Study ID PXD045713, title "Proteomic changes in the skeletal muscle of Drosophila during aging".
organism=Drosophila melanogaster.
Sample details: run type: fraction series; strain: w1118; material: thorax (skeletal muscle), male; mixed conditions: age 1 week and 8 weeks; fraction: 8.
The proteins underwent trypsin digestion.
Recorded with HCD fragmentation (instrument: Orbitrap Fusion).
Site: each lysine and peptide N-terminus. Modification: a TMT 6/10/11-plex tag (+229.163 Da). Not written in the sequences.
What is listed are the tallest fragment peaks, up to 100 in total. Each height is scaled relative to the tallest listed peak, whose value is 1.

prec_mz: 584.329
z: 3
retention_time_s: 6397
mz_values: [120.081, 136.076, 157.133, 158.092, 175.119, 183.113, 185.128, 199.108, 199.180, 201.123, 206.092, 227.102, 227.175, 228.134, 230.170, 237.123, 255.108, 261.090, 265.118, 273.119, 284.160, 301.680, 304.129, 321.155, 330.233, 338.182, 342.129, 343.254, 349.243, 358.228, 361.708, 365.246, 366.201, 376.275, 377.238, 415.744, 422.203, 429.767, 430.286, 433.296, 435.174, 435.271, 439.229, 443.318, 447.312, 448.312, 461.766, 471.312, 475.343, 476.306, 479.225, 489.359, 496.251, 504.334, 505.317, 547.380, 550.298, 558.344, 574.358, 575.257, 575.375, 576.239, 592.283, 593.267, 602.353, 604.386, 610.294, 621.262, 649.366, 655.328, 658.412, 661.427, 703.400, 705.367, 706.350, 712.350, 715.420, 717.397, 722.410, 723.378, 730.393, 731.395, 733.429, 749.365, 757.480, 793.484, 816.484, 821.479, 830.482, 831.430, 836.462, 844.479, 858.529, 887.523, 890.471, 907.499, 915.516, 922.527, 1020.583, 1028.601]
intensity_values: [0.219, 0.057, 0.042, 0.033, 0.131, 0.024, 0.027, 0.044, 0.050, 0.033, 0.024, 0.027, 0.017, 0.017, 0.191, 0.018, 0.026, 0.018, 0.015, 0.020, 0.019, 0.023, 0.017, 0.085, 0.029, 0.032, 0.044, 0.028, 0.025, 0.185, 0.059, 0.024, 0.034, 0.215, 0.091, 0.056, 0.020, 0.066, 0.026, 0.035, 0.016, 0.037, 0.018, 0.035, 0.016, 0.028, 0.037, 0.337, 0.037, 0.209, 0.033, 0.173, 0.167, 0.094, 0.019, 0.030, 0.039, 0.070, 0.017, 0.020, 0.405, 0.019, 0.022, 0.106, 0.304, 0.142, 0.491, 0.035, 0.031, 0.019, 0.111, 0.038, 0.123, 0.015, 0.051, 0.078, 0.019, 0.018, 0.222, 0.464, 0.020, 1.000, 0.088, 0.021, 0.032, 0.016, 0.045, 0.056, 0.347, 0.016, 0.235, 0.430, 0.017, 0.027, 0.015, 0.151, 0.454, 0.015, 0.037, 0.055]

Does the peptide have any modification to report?
No modification to report.

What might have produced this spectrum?
QLMELAIINGTYR (very high, 99%)

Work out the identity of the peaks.
175.119,y1
338.182,y2
439.229,y3
496.251,y4
610.294,y5
723.378,y6
836.462,y7
907.499,y8
1020.583,y9
358.228,b1
471.312,b2
602.353,b3
731.395,b4
844.479,b5
915.516,b6
1028.601,b7
158.092,y1-NH3
321.155,y2-NH3
422.203,y3-NH3
479.225,y4-NH3
592.283,y5-H2O
593.267,y5-NH3
705.367,y6-H2O
706.350,y6-NH3
890.471,y8-NH3
330.233,a1
443.318,a2
574.358,a3
703.400,a4
816.484,a5
887.523,a6
157.133,int LA-CO
185.128,int LA
199.180,int II-CO
227.175,int II
228.134,int IN
237.123,int TY-CO
255.108,int NGT-H2O
261.090,int ME
265.118,int TY
273.119,int NGT
136.076,imm(Y)
230.170,cleaved tag

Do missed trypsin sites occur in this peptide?
Missed sites: 0.

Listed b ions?
b1, b2, b3, b4, b5, b6 and b7.